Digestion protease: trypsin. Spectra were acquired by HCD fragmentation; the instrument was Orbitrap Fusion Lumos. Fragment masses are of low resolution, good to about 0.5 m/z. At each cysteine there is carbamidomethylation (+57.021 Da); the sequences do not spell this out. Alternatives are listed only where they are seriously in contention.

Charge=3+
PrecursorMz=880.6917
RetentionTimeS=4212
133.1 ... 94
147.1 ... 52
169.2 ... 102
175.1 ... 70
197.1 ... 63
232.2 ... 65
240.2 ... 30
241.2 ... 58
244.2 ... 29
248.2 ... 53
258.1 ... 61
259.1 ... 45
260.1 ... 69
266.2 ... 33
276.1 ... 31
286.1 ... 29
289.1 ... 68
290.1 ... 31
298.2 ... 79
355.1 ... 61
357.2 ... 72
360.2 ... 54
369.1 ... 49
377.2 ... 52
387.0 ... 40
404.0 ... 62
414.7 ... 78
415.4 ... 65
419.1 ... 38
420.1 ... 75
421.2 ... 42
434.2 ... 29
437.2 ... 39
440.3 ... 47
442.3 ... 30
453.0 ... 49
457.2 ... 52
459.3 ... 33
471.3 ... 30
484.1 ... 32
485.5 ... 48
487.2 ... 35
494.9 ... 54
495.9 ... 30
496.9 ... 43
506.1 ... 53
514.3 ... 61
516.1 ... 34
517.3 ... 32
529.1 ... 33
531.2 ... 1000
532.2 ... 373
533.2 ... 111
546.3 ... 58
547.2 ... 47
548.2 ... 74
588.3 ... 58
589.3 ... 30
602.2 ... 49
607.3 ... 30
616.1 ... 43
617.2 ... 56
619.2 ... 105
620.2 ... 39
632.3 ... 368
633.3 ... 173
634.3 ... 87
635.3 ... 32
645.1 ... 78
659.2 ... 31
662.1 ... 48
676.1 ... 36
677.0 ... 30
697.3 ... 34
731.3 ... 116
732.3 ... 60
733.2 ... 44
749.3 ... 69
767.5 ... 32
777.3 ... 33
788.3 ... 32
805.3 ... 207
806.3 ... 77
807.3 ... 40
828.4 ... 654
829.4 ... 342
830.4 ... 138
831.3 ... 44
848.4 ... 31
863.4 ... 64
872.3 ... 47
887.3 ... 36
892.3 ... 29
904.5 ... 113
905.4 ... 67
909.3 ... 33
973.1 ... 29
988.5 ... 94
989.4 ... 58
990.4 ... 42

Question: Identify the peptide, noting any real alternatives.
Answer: CVCQAGEVSCEEQDCPVTPCVR (0.99)

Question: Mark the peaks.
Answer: a1 = 133.1, y1 = 175.1, b2 = 260.1, b3 = 420.1, y3 = 434.2, y4 = 531.2, y4+i = 532.2, b4 = 548.2, b5 = 619.2, b5+i = 620.2, y5 = 632.3, y5+i = 633.3, y6 = 731.3, y6+i = 732.3, b7 = 805.3, b7+i = 806.3, y7 = 828.4, y7+i = 829.4, b8 = 904.5, b8+i = 905.4, y8 = 988.5, y8+i = 989.4